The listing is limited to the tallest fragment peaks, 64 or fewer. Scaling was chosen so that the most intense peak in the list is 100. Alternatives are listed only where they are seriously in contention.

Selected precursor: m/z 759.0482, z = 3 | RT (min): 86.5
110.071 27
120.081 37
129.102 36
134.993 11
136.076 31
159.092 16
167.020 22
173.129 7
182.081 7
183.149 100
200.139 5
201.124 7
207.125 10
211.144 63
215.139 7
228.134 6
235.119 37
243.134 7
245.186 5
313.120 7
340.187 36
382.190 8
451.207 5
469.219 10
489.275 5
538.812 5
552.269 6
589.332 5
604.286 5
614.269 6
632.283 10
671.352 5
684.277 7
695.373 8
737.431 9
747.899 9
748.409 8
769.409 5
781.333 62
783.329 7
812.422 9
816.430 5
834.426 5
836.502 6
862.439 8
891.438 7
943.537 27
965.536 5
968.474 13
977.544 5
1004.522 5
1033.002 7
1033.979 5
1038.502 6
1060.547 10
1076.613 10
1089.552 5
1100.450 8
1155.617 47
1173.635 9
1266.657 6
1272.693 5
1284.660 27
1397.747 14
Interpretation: PLEPDVRAVVVGFDPHFSYM (near certain)
Modified residues: none
Formula: C106H155N25O29S
Monoisotopic mass: 2274.1143 Da
Intensity explained: 59%
Cleavages seen: 10 of 19
From protein: Glycerol-3-phosphate phosphatase (PGP, A6NDG6)
Species: Homo sapiens
Measured neutral mass: 2274.123 Da
Peak assignments: 110.071 [imm H], 120.081 [imm F], 136.076 [imm Y], 183.149 [a2+], 207.125 [internal PH-CO], 211.144 [b2+], 215.139 [internal LE-CO], 235.119 [internal PH], 243.134 [internal LE], 313.120 [y2+], 340.187 [b3+], 382.190 [internal PHF], 469.219 [internal PHFS], 489.275 [b9++], 538.812 [b10++], 552.269 [b5+], 632.283 [internal PHFSY], 684.277 [y5+], 747.899 [b14++], 781.333 [y6+], 862.439 [y15++], 968.474 [y17++], 977.544 [b9+], 1033.002 [y18++], 1076.613 [b10+], 1089.552 [y19++], 1100.450 [y9+]

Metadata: Organisms in this study: Escherichia coli and Homo sapiens. Experimental condition: strain: A549; material: cells. Protease treatment was omitted before the peptides were measured. These are HCD spectra acquired on Orbitrap Exploris 480.